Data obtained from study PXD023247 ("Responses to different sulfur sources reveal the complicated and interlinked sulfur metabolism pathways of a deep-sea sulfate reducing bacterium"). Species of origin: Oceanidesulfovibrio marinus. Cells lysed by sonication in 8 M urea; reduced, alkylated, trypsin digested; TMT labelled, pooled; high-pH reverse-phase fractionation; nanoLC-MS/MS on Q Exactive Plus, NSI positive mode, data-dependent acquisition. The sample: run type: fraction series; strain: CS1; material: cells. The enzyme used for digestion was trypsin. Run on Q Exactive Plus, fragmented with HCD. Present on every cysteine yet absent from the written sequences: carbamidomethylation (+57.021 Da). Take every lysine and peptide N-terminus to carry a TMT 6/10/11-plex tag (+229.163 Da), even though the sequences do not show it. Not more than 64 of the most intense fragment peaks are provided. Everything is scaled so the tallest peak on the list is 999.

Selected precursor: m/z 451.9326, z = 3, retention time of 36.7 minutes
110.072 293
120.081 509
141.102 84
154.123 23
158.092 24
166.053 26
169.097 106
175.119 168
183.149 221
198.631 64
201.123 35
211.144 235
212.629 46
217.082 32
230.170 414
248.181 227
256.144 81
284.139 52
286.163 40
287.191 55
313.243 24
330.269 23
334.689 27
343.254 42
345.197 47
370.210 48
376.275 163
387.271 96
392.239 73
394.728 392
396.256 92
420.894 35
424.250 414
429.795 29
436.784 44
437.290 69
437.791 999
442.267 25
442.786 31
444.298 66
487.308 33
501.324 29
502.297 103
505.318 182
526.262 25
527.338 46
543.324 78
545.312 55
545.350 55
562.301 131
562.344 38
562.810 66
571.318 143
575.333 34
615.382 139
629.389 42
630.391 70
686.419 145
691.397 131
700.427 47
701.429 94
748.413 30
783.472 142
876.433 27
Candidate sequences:
- GHFPAIDVLR 99%
PTMs: only the fixed ones
Formula: C60[13C]4H101N16[15N]O15
Error: -0.6 ppm
Matched intensity: 41%
Cleavages seen: 8 of 9
From protein: Flagellum-specific ATP synthase FliI (fliI, A0A6P1ZC09)
Organism: Oceanidesulfovibrio marinus
Order not shown by the fragments: V8-L9
Matched peaks: {"immonium H": 110.07, "immonium F": 120.08, "y1-NH3": 158.09, "y1": 175.12, "b2(2+)": 212.63, "whole tag": 230.17, "b3(2+)": 286.16, "b1": 287.19, "b4(2+)": 334.69, "b5(2+)": 370.21, "y3": 387.27, "y7(2+)": 392.24, "a2": 396.26, "b2": 424.25, "y4": 502.30, "a3": 543.32, "b3": 571.32, "y5": 615.38, "y6": 686.42, "y7": 783.47}